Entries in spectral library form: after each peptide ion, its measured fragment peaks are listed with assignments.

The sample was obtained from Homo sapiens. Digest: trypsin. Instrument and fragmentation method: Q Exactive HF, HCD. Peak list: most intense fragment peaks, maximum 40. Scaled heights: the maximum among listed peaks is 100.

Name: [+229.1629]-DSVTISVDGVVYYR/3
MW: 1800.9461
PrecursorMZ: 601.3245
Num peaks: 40
110.072 19
120.081 19
136.076 49 imm. Y
158.092 15 y(1)-17
159.113 37 int SV-28
175.119 48 y(1)
183.113 12
184.097 15
187.108 14 int SV
206.093 13
230.170 73 cleaved tag
230.177 22
272.124 25 int VDG
273.212 20
299.139 17
304.150 13
321.156 28 y(2)-17
345.197 33 b(1)
359.219 15
376.276 44
384.297 17
386.202 12
404.234 13 a(2)
432.229 53 b(2)
472.303 15
484.219 16 y(3)-17
501.246 19 y(3)
503.303 31 a(3)
531.298 72 b(3)
588.320 21
604.351 12 a(4)
614.335 72 b(4)-18
632.345 100 b(4)
655.362 12
673.372 32
745.429 23 b(5)
756.404 55 y(6)
814.451 40 b(6)-18
832.461 16 b(6)
871.431 35 y(7)
Probability: 99%

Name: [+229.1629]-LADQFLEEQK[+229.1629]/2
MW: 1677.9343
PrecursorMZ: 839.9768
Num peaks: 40
110.072 4
120.081 4 imm. F
173.150 6
176.160 4
186.153 6
188.160 7
229.167 4
230.170 100 cleaved tag
230.176 6
315.259 19 a(1)
343.254 25 b(1)
376.276 23 y(1)
386.296 4 a(2)
414.291 13 b(2)
431.318 3
487.308 4 y(2)-17
504.334 16 y(2)
529.318 54 b(3)
546.345 4
615.366 4 y(3)-18
629.382 6 a(4)
633.377 14 y(3)
657.377 24 b(4)
744.409 3 y(4)-18
762.419 11 y(4)
776.450 11 a(5)
804.445 18 b(5)
875.503 9 y(5)
889.534 3 a(6)
917.530 11 b(6)
1022.572 7 y(6)
1046.572 10 b(7)
1133.604 5 y(7)-17
1150.630 5 y(7)
1175.615 7 b(8)
1336.696 4 y(9)
1520.818 3
1521.817 4
1523.825 4
1524.827 4
Probability: 99%